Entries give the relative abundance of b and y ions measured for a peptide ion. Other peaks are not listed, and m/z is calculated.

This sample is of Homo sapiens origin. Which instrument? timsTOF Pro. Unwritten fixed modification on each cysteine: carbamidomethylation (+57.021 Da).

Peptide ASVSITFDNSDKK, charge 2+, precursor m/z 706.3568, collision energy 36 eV
m/z 1154.569: 11 = y10, m/z 1137.506: 11 = b11, m/z 1067.537: 12 = y9, m/z 954.453: 56 = y8, m/z 853.405: 64 = y7, m/z 706.377: 73 = b7, m/z 706.337: 73 = y6, m/z 591.310: 61 = y5,
m/z 559.309: 71 = b6, m/z 458.261: 78 = b5, m/z 390.235: 52 = y3, m/z 345.177: 31 = b4, m/z 275.208: 100 = y2, m/z 258.145: 82 = b3

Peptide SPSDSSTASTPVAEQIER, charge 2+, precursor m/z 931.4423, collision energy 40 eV
m/z 1687.766: 5 = b17, m/z 1677.793: 3 = y16, m/z 1590.761: 1 = y15, m/z 1558.723: 4 = b16, m/z 1475.734: 3 = y14, m/z 1445.639: 6 = b15, m/z 1388.702: 8 = y13, m/z 1317.580: 6 = b14,
m/z 1301.670: 9 = y12, m/z 1200.622: 25 = y11, m/z 1188.538: 6 = b13, m/z 1129.585: 29 = y10, m/z 1117.501: 11 = b12, m/z 1042.553: 25 = y9, m/z 941.505: 100 = y8, m/z 921.380: 34 = b10,
m/z 844.452: 15 = y7, m/z 820.332: 27 = b9, m/z 745.384: 38 = y6, m/z 733.300: 57 = b8, m/z 674.347: 34 = y5, m/z 662.263: 29 = b7, m/z 561.215: 30 = b6, m/z 545.304: 47 = y4,
m/z 474.183: 48 = b5, m/z 417.246: 19 = y3, m/z 387.151: 46 = b4, m/z 304.162: 21 = y2, m/z 272.124: 20 = b3

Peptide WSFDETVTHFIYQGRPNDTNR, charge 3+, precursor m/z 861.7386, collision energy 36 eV
m/z 1205.048: 60 = b20(2+), m/z 1199.065: 30 = y20(2+), m/z 1155.549: 52 = y19(2+), m/z 1148.027: 31 = b19(2+), m/z 1097.503: 61 = b18(2+), m/z 1082.014: 37 = y18(2+), m/z 1024.501: 59 = y17(2+), m/z 959.980: 100 = y16(2+),
m/z 934.442: 45 = b15(2+), m/z 929.455: 46 = y8, m/z 909.456: 45 = y15(2+), m/z 865.373: 8 = b7, m/z 859.922: 19 = y14(2+), m/z 856.391: 50 = b14(2+), m/z 809.398: 18 = y13(2+), m/z 740.868: 21 = y12(2+),
m/z 716.332: 65 = y6, m/z 667.334: 40 = y11(2+), m/z 665.257: 53 = b5, m/z 610.792: 50 = y10(2+), m/z 536.214: 18 = b4, m/z 465.231: 49 = y8(2+), m/z 421.187: 55 = b3, m/z 390.210: 24 = y3,
m/z 274.119: 55 = b2

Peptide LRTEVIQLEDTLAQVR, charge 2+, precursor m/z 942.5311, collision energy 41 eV
m/z 1285.711: 31 = y11, m/z 1197.647: 65 = b10, m/z 1172.627: 14 = y10, m/z 1082.620: 51 = b9, m/z 1044.568: 50 = y9, m/z 931.484: 38 = y8, m/z 802.442: 37 = y7, m/z 687.415: 100 = y6,
m/z 599.351: 50 = b5, m/z 586.367: 26 = y5, m/z 500.283: 27 = b4

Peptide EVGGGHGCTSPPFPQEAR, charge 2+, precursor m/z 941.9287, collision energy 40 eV
m/z 1346.616: 22 = y12, m/z 1289.594: 37 = y11, m/z 1283.547: 19 = b13, m/z 1129.564: 73 = y10, m/z 1028.516: 38 = y9, m/z 942.373: 36 = b10, m/z 941.484: 21 = y8, m/z 855.341: 20 = b9,
m/z 844.431: 38 = y7, m/z 754.294: 40 = b8, m/z 600.310: 100 = y5, m/z 594.263: 36 = b7, m/z 537.242: 70 = b6, m/z 503.257: 21 = y4, m/z 375.199: 63 = y3, m/z 246.156: 62 = y2

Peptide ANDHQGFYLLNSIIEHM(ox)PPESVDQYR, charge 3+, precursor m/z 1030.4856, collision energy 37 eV
m/z 1616.737: 56 = y13, m/z 1586.796: 42 = b14, m/z 1326.642: 41 = y22(2+), m/z 1262.612: 89 = y21(2+), m/z 1237.552: 27 = y10, m/z 1162.044: 60 = b20(2+), m/z 1090.516: 42 = y9, m/z 1079.036: 38 = y18(2+),
m/z 1048.997: 22 = b18(2+), m/z 1046.469: 30 = b9, m/z 1022.494: 11 = y17(2+), m/z 1000.470: 40 = b17(2+), m/z 933.385: 46 = b8, m/z 926.952: 65 = b16(2+), m/z 770.322: 31 = b7, m/z 767.368: 54 = y6,
m/z 752.330: 40 = y12(2+), m/z 687.809: 100 = y11(2+), m/z 680.818: 41 = b12(2+), m/z 623.253: 56 = b6, m/z 581.268: 66 = y4, m/z 566.232: 36 = b5, m/z 545.762: 72 = y9(2+), m/z 466.241: 62 = y3,
m/z 438.173: 59 = b4

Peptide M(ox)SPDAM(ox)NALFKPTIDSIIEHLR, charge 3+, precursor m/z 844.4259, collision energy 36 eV
m/z 1293.716: 62 = y11, m/z 1192.618: 57 = y21(2+), m/z 1179.079: 43 = b21(2+), m/z 1149.102: 81 = y20(2+), m/z 1122.537: 37 = b20(2+), m/z 1110.459: 23 = b10, m/z 1095.616: 26 = y9, m/z 1054.008: 57 = b19(2+),
m/z 1043.062: 44 = y18(2+), m/z 1007.543: 49 = y17(2+), m/z 982.532: 31 = y8, m/z 963.391: 11 = b9, m/z 934.025: 40 = y16(2+), m/z 877.004: 49 = y15(2+), m/z 876.403: 15 = b16(2+), m/z 867.505: 47 = y7,
m/z 850.307: 47 = b8, m/z 841.485: 80 = y14(2+), m/z 784.943: 30 = y13(2+), m/z 780.473: 43 = y6, m/z 779.270: 32 = b7, m/z 775.373: 50 = b14(2+), m/z 718.831: 100 = b13(2+), m/z 711.409: 50 = y12(2+),
m/z 667.389: 66 = y5, m/z 665.227: 41 = b6, m/z 647.362: 93 = y11(2+), m/z 598.835: 48 = y10(2+), m/z 554.305: 94 = y4, m/z 518.192: 40 = b5, m/z 425.262: 48 = y3, m/z 332.127: 84 = b3,
m/z 288.203: 25 = y2, m/z 235.075: 65 = b2

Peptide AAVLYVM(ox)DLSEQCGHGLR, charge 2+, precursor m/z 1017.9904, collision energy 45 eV
m/z 1680.747: 51 = y14, m/z 1418.615: 16 = y12, m/z 1271.580: 100 = y11, m/z 1156.553: 46 = y10, m/z 1043.469: 26 = y9, m/z 992.512: 57 = b9, m/z 956.437: 45 = y8, m/z 879.428: 55 = b8,
m/z 827.394: 11 = y7, m/z 764.401: 24 = b7, m/z 699.336: 60 = y6, m/z 539.305: 81 = y5, m/z 518.297: 46 = b5, m/z 355.234: 52 = b4, m/z 345.224: 57 = y3, m/z 242.150: 58 = b3

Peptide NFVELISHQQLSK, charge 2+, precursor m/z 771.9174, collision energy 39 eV
m/z 1309.690: 18 = b11, m/z 1281.716: 23 = y11, m/z 1196.606: 11 = b10, m/z 1182.648: 24 = y10, m/z 1068.547: 13 = b9, m/z 1053.605: 54 = y9, m/z 940.521: 42 = y8, m/z 940.489: 11 = b8,
m/z 827.437: 100 = y7, m/z 803.430: 4 = b7, m/z 740.405: 51 = y6, m/z 716.398: 49 = b6, m/z 603.346: 38 = y5, m/z 603.314: 38 = b5, m/z 490.230: 53 = b4, m/z 475.287: 47 = y4,
m/z 361.187: 65 = b3, m/z 347.229: 39 = y3, m/z 262.119: 69 = b2, m/z 234.145: 47 = y2

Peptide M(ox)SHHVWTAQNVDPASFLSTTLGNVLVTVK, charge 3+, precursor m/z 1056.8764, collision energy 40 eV
m/z 1462.224: 16 = b27(2+), m/z 1422.622: 30 = b12, m/z 1411.700: 26 = b26(2+), m/z 1362.166: 18 = b25(2+), m/z 1344.810: 35 = y13, m/z 1307.595: 16 = b11, m/z 1305.624: 38 = b24(2+), m/z 1231.726: 16 = y12,
m/z 1208.527: 36 = b10, m/z 1170.557: 30 = b21(2+), m/z 1144.694: 27 = y11, m/z 1114.016: 54 = b20(2+), m/z 1094.484: 17 = b9, m/z 1043.646: 62 = y10, m/z 1038.073: 51 = y20(2+), m/z 1012.968: 34 = b18(2+),
m/z 969.452: 53 = b17(2+), m/z 942.598: 33 = y9, m/z 931.517: 50 = y18(2+), m/z 912.910: 47 = b16(2+), m/z 895.388: 35 = b7, m/z 874.004: 30 = y17(2+), m/z 839.376: 55 = b15(2+), m/z 829.514: 71 = y8,
m/z 795.860: 44 = b14(2+), m/z 794.340: 8 = b6, m/z 789.959: 62 = y15(2+), m/z 772.493: 43 = y7, m/z 760.341: 38 = b13(2+), m/z 711.815: 65 = b12(2+), m/z 658.450: 40 = y6, m/z 654.301: 57 = b11(2+),
m/z 608.261: 29 = b5, m/z 604.767: 21 = b10(2+), m/z 559.381: 37 = y5, m/z 547.745: 100 = b9(2+), m/z 446.297: 52 = y4, m/z 347.229: 48 = y3

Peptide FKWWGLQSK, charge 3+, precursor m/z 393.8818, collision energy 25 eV
m/z 904.468: 45 = y7, m/z 718.388: 34 = y6, m/z 705.351: 37 = b5, m/z 648.329: 36 = b4, m/z 532.309: 71 = y5, m/z 516.785: 24 = y8(2+), m/z 475.287: 56 = y4, m/z 462.250: 58 = b3,
m/z 452.737: 41 = y7(2+), m/z 362.203: 100 = y3, m/z 276.171: 57 = b2, m/z 234.145: 97 = y2

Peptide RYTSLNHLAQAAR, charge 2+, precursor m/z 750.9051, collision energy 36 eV
m/z 1344.702: 85 = y12, m/z 1056.558: 40 = b9, m/z 985.521: 100 = b8, m/z 880.475: 68 = y8, m/z 766.432: 18 = y7, m/z 735.378: 83 = b6, m/z 629.373: 43 = y6, m/z 516.289: 72 = y5,
m/z 317.193: 94 = y3

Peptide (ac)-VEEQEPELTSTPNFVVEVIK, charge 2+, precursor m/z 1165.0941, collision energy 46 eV
m/z 1672.916: 23 = y15, m/z 1333.736: 18 = y12, m/z 1232.688: 39 = y11, m/z 1145.656: 9 = y10, m/z 1097.500: 20 = b9, m/z 1044.609: 16 = y9, m/z 996.452: 25 = b8, m/z 883.368: 12 = b7,
m/z 833.513: 5 = y7, m/z 754.325: 12 = b6, m/z 686.445: 22 = y6, m/z 657.273: 100 = b5, m/z 587.376: 33 = y5, m/z 528.230: 55 = b4, m/z 488.308: 12 = y4, m/z 400.171: 18 = b3,
m/z 359.265: 34 = y3, m/z 271.129: 31 = b2